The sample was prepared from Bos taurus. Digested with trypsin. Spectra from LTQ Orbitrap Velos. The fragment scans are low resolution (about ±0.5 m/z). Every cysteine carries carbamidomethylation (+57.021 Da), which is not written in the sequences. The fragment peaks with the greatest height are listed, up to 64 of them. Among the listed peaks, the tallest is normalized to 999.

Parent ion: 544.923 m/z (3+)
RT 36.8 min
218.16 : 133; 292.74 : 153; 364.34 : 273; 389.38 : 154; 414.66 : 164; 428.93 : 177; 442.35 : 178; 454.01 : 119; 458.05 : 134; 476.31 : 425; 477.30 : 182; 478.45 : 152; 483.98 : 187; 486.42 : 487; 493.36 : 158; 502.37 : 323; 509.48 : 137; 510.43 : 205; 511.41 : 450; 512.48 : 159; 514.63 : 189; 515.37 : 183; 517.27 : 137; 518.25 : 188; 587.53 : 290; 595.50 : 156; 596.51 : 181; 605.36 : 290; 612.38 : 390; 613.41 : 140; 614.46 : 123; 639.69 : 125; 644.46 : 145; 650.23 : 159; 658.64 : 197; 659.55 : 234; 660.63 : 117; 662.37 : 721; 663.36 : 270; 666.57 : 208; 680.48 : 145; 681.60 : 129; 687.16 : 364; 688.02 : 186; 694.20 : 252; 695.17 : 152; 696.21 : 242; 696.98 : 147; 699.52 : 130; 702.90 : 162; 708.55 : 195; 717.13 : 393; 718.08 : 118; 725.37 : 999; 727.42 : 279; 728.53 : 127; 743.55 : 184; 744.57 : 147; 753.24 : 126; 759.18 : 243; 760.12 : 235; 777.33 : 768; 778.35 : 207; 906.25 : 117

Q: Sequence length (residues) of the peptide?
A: 15 amino acid residues.

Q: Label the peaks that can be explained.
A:
  218.16 y2 +AK
  476.31 y4 +EE
  605.36 y5 +E
  662.37 y6 +G
  777.33 y7 +D
  389.38 y7^2
  454.01 y8^2 +E
  511.41 y9^2 +D
  596.51 y11^2 +GL
  442.35 b4
  612.38 b6 +GL
  727.42 b7 +D
  364.34 b7^2
  428.93 b8^2 +E
  486.42 b9^2 +D
  708.55 b13^2
  502.37 y9-H2O^2
  477.30 y4+i
  613.41 b6+i
  663.36 y6+i
  728.53 b7+i
  778.35 y7+i

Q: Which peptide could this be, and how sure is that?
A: LKAEGLDEDGEEEAK - 0.99

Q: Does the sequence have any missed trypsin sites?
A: Uncut after K2; total 1.

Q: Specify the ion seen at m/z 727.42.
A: At m/z 727.42: b7, corresponding to the first 7 residues (LKAEGLD), charge 1+.